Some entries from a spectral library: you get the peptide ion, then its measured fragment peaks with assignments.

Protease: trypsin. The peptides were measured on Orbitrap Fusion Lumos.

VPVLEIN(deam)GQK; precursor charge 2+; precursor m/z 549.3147
mz=110.071 int=8
mz=120.081 int=4
mz=127.086 int=5
mz=129.102 int=14 "y_1-18"
mz=136.076 int=4
mz=147.113 int=9 "y_1"
mz=155.082 int=5
mz=169.134 int=46 "a_2"
mz=175.119 int=14
mz=184.108 int=5
mz=197.128 int=48 "b_2"
mz=212.103 int=23
mz=232.140 int=14
mz=243.134 int=4 "internal-LE"
mz=269.125 int=10
mz=288.203 int=19
mz=296.197 int=6 "b_3"
mz=301.128 int=8
mz=310.214 int=9 "internal-PVL"
mz=324.175 int=5
mz=325.187 int=6
mz=332.194 int=21 "y_3"
mz=345.225 int=13
mz=351.172 int=5
mz=354.214 int=8
mz=382.209 int=6
mz=430.195 int=4 "y_4-17"
mz=436.254 int=4
mz=439.254 int=12 "internal-PVLE"
mz=444.294 int=4
mz=447.220 int=36 "y_4"
mz=470.272 int=4
mz=499.284 int=7
mz=501.315 int=36
mz=560.304 int=26 "y_5"
mz=598.332 int=7
mz=615.358 int=41
mz=616.359 int=72
mz=626.336 int=5
mz=633.320 int=4
mz=645.337 int=11
mz=671.335 int=11 "y_6-18"
mz=689.348 int=32 "y_6"
mz=719.368 int=4
mz=728.441 int=16
mz=729.443 int=50
mz=784.419 int=7 "y_7-18"
mz=802.432 int=100 "y_7"
mz=809.432 int=20
mz=812.384 int=6
mz=825.440 int=5
mz=826.460 int=10
mz=842.483 int=10
mz=843.486 int=52
mz=854.451 int=10
mz=856.437 int=7
mz=901.499 int=50 "y_8"
mz=923.513 int=18
mz=940.536 int=62
mz=962.515 int=7
mz=980.536 int=27 "y_9-18"
mz=997.564 int=17
mz=998.555 int=93 "y_9"
mz=1010.460 int=6
ID confidence: highly likely
Also possible: VPVLEVEGQK: less likely

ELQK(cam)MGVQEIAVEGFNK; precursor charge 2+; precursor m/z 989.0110
mz=169.097 int=32
mz=175.119 int=23
mz=186.124 int=40
mz=197.128 int=20
mz=215.139 int=38 "a_2"
mz=225.124 int=18 "b_2-18"
mz=242.151 int=12 "internal-LQ"
mz=243.136 int=14 "b_2"
mz=252.134 int=14
mz=258.108 int=18 "internal-QE"
mz=261.156 int=56 "y_2"
mz=280.129 int=74
mz=296.171 int=34
mz=297.156 int=19
mz=314.179 int=18
mz=353.182 int=28 "b_3-18"
mz=371.192 int=35 "b_3"
mz=408.224 int=20 "y_3"
mz=414.200 int=20 "internal-GVQE"
mz=451.230 int=35
mz=465.247 int=100 "y_4"
mz=476.250 int=17
mz=487.253 int=25
mz=504.243 int=11
mz=521.273 int=17
mz=539.276 int=16
mz=545.238 int=15
mz=556.304 int=12 "b_4"
mz=576.280 int=20 "y_5-18"
mz=594.290 int=90 "y_5"
mz=598.317 int=17 "b_10-18^2"
mz=601.312 int=13
mz=611.349 int=11
mz=652.315 int=25
mz=653.305 int=12
mz=669.340 int=14 "b_5-18"
mz=670.330 int=15 "b_5-17"
mz=687.350 int=30 "b_5"
mz=693.357 int=59 "y_6"
mz=711.349 int=13
mz=726.358 int=16 "b_6-18"
mz=727.351 int=14 "b_6-17"
mz=729.362 int=15
mz=730.355 int=15
mz=744.370 int=21 "b_6"
mz=764.394 int=75 "y_7"
mz=825.425 int=23 "b_7-18"
mz=843.441 int=49 "b_7"
mz=859.448 int=16
mz=877.475 int=30 "y_8"
mz=914.476 int=13
mz=953.484 int=14 "b_8-18"
mz=970.496 int=28
mz=1006.524 int=20 "y_9"
mz=1082.534 int=40 "b_9-18"
mz=1083.514 int=11 "b_9-17"
mz=1100.540 int=83 "b_9"
mz=1117.555 int=24 "y_10-17"
mz=1134.576 int=26 "y_10"
mz=1213.620 int=12 "b_10"
mz=1284.670 int=14 "b_11"
mz=1290.672 int=85 "y_12"
mz=1421.712 int=51 "y_13"
mz=1606.829 int=17 "y_14"
ID confidence: highly likely